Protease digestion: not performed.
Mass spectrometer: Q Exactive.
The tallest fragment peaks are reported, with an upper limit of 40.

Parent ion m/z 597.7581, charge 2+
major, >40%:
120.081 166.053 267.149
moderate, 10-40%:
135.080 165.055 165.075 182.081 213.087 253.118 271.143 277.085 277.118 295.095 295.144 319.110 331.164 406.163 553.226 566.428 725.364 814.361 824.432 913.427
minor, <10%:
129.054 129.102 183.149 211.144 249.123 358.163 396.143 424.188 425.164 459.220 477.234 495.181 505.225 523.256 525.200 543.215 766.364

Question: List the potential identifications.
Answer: FFEEVFTEM[+15.9949] 99%

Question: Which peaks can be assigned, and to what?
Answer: 120.081 imm. F | 166.053 y1 | 267.149 a2 | 277.085 y2-H2O | 553.226 b4 | 295.144 b2 | 295.095 y2 | 277.118 internal FE | 406.163 internal FEE | 358.163 internal EEV | 424.188 b3 | 396.143 y3 | 543.215 y4 | 525.200 y4-H2O | 249.123 internal FT | 477.234 internal EVFT | 505.225 internal FEEV

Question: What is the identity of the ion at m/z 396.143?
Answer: mz=396.143; ion=y3; description=the last 3 residues (TEM), charge 1+

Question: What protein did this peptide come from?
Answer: Splicing factor U2AF 35 kDa subunit (U2AF1, Q01081), residues 81 to 89.